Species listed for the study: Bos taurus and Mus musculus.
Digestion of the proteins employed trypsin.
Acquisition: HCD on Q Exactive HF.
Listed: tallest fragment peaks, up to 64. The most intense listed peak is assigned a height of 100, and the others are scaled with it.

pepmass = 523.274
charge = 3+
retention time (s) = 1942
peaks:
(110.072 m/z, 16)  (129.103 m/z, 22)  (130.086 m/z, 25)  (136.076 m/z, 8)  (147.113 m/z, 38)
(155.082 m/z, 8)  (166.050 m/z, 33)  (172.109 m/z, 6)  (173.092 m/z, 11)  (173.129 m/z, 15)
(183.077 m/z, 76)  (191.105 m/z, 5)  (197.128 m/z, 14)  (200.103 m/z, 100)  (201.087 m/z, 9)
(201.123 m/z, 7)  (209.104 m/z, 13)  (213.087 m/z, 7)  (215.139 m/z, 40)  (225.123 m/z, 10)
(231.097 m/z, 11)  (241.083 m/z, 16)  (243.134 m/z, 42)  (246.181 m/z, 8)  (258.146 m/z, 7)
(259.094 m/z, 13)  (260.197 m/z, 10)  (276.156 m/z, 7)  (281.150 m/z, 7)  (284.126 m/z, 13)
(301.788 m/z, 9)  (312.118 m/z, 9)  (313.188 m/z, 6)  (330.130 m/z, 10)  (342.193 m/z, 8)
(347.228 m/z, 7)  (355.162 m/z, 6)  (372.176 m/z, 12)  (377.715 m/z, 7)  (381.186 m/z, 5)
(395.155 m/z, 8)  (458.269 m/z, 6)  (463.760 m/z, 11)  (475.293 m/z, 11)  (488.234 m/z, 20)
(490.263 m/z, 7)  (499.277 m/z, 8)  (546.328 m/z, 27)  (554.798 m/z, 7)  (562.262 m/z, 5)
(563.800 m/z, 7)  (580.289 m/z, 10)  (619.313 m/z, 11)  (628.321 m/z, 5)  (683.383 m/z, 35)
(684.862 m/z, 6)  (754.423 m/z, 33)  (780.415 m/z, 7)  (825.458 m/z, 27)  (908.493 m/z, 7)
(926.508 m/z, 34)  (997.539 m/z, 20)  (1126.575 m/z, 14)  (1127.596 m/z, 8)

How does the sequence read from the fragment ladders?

From precursor m/z 523.274 and charge 3+, the neutral mass comes to 1566.800 Da.

The y series goes from the C-terminus, and its starting value is water plus a proton (19.018):
y1 147.113: +128.095 = K
y2 246.181: +99.068 = V
y3 347.228: +101.047 = T
y4 475.293: +128.065 = Q
y5 546.328: +71.035 = A
y6 683.383: +137.055 = H
y7 754.423: +71.040 = A
y8 825.458: +71.035 = A
y9 926.508: +101.050 = T
y10 997.539: +71.031 = A
y11 1126.575: +129.036 = E
From the final y ion to the whole peptide (MH+): 441.23 = a gap that this step does not resolve

b fragments, read from the N-terminus, starting with one proton (1.007):
b2 200.103: +199.096 = a gap that may be A + Q (this step gives no order)
b3 313.188: +113.085 = L/I

Given the precursor mass, the b ion at 313.188 and the y ion at 1126.575 break bonds that are 129.05 apart: E

What the steps support is [gap 199.096]LEEATAAHAQTVK; they leave the rest open. Mass does not tell L from I, so L stands for either.

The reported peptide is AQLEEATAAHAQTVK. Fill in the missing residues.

AQ weighs 199.096, for the gap of 199.096.
Calculated mass 1566.800 Da; observed 1566.800 Da.

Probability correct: 0.99
Ions assigned: y1 +K (147.113), y2 +V (246.181), y3 +T (347.228), y4 +Q (475.293), y5 +A (546.328), y6 +H (683.383), y6 2+ (342.193), y7 +A (754.423), y7 2+ (377.715), y8 +A (825.458), y9 +T (926.508), y9 2+ (463.760), y10 +A (997.539), y10 2+ (499.277), y11 +E (1126.575), y11 2+ (563.800), y12 2+ +E (628.321), y13 2+ +L (684.862), b2 +AQ (200.103), b3 +L (313.188), y1-H2O (129.103), y1-NH3 (130.086), y4-NH3 (458.269), y9-H2O (908.493), y10-H2O 2+ (490.263), y11-H2O 2+ (554.798), y12-H2O 2+ (619.313), b2-NH3 (183.077), a2 (172.109), int AT-H2O (155.082), int AT (173.092), int TV-CO (173.129), int EA (201.087), int TV (201.123), int AH (209.104), int LE-CO (215.139), int LE-H2O (225.123), int EE-CO (231.097), int EE-H2O (241.083), int LE (243.134), int EE (259.094), int EEA-H2O (312.118), int EEA (330.130), int LEE (372.176), Imm-H (110.072)